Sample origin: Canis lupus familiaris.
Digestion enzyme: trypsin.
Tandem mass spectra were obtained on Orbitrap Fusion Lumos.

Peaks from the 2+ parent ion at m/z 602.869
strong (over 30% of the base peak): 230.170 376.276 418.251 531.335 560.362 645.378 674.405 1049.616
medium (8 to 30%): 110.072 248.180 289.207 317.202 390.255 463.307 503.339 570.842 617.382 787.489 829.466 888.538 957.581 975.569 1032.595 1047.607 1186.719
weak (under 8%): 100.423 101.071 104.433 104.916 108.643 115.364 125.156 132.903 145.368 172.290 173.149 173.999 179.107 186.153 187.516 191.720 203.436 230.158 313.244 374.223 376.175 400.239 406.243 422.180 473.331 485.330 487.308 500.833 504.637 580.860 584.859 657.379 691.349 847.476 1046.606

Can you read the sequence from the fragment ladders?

The precursor has m/z 602.869 and charge 2+, which gives a neutral mass of 1203.723 Da.

For the y series, read from the C-terminus and start from water plus a proton (19.018):
y1 376.276: +357.258 = K(+229.16)
y2 463.307: +87.031 = S
y3 560.362: +97.055 = P
y4 674.405: +114.043 = N
y5 787.489: +113.084 = L/I
y6 888.538: +101.049 = T
Mass difference, last y ion to MH+: 316.19 = S with the terminal +229.16

b ladder (N-terminus first), start = proton (1.007):
b1 317.202: +316.195 = S with the terminal +229.16
b2 418.251: +101.049 = T
b3 531.335: +113.084 = L/I
b4 645.378: +114.043 = N
b6 829.466: +184.088 = a gap (could be P + S, in either order)
What is left from the last b ion to MH+ less water: 357.25 = K(+229.16)

Match: (+229.16)-STINPSK(+229.16), calculated mass 1203.723 Da. Telling L from I takes more than these masses.

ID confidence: 99%
Peak labels: 230.17 (whole tag); 289.21 (a1); 317.20 (b1); 376.28 (y1); 390.26 (a2); 400.24 (b2-H2O); 418.25 (b2); 463.31 (y2); 503.34 (a3); 531.34 (b3); 560.36 (y3); 617.38 (a4); 645.38 (b4); 657.38 (y4-NH3); 674.41 (y4); 787.49 (y5); 829.47 (b6); 888.54 (y6)